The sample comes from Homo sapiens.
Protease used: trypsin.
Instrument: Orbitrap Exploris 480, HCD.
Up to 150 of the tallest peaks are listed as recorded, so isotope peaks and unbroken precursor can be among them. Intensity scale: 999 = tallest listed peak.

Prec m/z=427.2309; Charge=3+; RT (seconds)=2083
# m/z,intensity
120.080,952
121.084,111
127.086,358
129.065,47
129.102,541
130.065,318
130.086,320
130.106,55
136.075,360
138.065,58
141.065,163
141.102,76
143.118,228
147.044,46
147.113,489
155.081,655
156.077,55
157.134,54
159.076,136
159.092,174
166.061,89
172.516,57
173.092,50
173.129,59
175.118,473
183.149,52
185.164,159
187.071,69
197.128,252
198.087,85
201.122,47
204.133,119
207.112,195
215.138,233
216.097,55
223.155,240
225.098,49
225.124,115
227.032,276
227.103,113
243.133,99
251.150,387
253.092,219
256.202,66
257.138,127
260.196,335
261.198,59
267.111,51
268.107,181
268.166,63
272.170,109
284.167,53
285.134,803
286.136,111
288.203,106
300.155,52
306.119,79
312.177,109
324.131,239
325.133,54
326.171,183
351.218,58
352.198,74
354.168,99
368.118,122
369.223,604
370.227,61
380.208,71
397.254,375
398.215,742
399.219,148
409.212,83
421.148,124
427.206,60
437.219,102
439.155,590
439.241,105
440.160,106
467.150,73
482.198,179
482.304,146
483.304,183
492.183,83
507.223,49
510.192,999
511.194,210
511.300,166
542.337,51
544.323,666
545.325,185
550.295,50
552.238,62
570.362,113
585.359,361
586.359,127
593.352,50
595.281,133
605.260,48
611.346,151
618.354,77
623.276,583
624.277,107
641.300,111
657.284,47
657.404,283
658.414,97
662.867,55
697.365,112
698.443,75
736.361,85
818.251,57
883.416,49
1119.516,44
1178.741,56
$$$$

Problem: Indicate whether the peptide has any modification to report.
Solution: No modification to report.

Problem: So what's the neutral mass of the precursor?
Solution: By the relation M = (m/z − 1.00728) × 3, M is 1278.671 Da.

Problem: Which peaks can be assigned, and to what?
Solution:
147.11  y1 +K
260.20  y2 +L
397.25  y3 +H
544.32  y4 +F
657.40  y5 +L
187.07  b2 +AD
324.13  b3 +H
439.16  b4 +D
510.19  b5 +A
623.28  b6 +L
736.36  b7 +L
129.10  y1-H2O
130.09  y1-NH3
306.12  b3-H2O
421.15  b4-H2O
492.18  b5-H2O
605.26  b6-H2O
159.08  a2
482.20  a5
595.28  a6
300.16  int. DAL
368.12  int. DHD
398.22  int. LFH
511.30  int. LLFH
120.08  imm F
121.08  imm F isotope
130.11  y1-H2O isotope
261.20  y2 isotope
325.13  b3 isotope
399.22  int. LFH isotope
440.16  b4 isotope
511.19  b5 isotope
545.33  y4 isotope
624.28  b6 isotope
658.41  y5 isotope

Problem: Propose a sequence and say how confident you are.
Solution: ADHDALLFHLK
Match probability: 99%